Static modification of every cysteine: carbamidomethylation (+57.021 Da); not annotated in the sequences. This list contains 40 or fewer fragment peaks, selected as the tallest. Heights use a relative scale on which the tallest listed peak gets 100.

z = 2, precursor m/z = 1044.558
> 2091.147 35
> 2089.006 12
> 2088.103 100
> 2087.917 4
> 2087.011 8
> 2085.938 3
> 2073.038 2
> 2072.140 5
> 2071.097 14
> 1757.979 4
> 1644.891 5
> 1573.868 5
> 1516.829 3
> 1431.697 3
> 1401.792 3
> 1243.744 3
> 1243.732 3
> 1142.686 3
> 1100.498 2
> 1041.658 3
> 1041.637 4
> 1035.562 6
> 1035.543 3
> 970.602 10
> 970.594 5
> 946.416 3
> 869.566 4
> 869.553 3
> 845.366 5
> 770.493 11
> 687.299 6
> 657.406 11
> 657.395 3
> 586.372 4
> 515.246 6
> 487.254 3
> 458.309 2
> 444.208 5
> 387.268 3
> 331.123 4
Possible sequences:
  TNDIAGDGTTTATVLAQAIVR | confident, 99%
PTMs: none; Intensity explained: 67%; Backbone bonds with an ion: 15 of 20; From protein: Chaperonin GroEL (groL, A0A3M7TK91); Protein's organism: Chryseobacterium nematophagum; Order taken from the database: T1-D3, G8-T9, I19-R21
Annotated peaks: [(387.268, "y3"), (458.309, "y4"), (586.372, "y5"), (657.406, "y6"), (770.493, "y7"), (869.553, "y8"), (970.602, "y9"), (1041.637, "y10"), (1142.686, "y11"), (1243.732, "y12"), (1401.792, "y14"), (1516.829, "y15"), (1573.868, "y16"), (1644.891, "y17"), (1757.979, "y18"), (331.123, "b3"), (444.208, "b4"), (515.246, "b5"), (687.299, "b7"), (845.366, "b9"), (946.416, "b10"), (1431.697, "b15"), (1100.498, "b12-H2O"), (487.254, "a5"), (1035.543, "prec-H2O 2+"), (2088.103, "prec")]

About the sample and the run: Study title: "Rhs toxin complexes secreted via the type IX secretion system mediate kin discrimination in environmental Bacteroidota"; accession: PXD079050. Biological source: Chryseobacterium nematophagum. Conditions of this sample: material: culture supernatant (secreted proteins); time: overnight culture; extract: TCA precipitation. Enzyme: trypsin. Instrument | timsTOF HT.